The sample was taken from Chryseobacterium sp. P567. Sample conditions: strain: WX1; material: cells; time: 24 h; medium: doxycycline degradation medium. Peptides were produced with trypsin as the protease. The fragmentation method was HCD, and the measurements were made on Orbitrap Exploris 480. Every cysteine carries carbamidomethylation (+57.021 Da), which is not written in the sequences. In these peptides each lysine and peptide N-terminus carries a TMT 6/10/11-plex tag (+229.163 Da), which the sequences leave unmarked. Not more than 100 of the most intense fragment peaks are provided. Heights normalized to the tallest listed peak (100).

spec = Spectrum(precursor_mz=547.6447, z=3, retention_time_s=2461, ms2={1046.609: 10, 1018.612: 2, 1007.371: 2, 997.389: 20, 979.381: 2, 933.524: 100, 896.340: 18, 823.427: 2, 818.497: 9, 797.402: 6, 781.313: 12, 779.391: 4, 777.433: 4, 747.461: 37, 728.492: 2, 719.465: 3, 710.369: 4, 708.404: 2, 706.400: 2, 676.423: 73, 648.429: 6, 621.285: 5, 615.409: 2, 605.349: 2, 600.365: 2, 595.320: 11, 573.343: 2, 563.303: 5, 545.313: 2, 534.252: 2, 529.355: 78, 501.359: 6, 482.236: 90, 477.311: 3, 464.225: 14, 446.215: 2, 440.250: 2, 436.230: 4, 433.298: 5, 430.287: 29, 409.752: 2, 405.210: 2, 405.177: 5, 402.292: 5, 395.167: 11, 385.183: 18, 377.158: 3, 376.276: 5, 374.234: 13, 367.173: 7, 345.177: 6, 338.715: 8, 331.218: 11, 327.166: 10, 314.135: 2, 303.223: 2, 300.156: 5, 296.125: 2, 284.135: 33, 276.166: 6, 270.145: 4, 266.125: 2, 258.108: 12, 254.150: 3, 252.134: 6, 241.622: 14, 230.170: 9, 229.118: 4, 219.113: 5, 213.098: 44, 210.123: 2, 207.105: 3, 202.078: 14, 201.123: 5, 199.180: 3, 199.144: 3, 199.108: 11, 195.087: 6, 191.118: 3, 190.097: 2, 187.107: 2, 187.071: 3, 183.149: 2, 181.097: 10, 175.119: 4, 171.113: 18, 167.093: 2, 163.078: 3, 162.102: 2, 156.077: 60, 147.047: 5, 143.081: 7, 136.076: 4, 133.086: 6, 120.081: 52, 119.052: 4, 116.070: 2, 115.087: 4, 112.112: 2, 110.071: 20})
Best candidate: TVVFAADLIPTAGH [firm]
Mods: only the fixed ones | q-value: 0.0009 | Stretches of unproven order: none
Identified fragments: 933.524 [b7], 482.236 [y5], 529.355 [b3], 676.423 [b4], 156.077 [y1], 120.081 [immonium F], 213.098 [y2], 747.461 [b5], 284.135 [y3], 430.287 [b2], 110.071 [immonium H], 385.183 [y4], 171.113 [int(PT-CO)], 241.622 [y5++], 464.225 [y5-H2O], 258.108 [int(AAD)], 199.108 [int(PT)], 331.218 [b1], 595.320 [y6], 327.166 [int(PTAG)], 1046.609 [b8], 181.097 [int(PT-H2O)], 818.497 [b6], 230.170 [cleaved tag], 367.173 [y4-H2O], 143.081 [int(AA)], 195.087 [y2-H2O], 501.359 [a3], 648.429 [a4], 252.134 [int(PTA-H2O)], 201.123 [int(DL-CO)], 405.177 [int(FAAD)], 219.113 [int(FA)], 402.292 [a2], 300.156 [int(ADL)], 270.145 [int(PTA)], 229.118 [int(DL)], 115.087 [int(AA-CO)], 199.144 [int(VV)], 187.071 [int(AD)], 191.118 [int(FA-CO)], 719.465 [a5], 266.125 [y3-H2O], 1018.612 [a8], 823.427 [y8], 708.404 [y7], 303.223 [a1]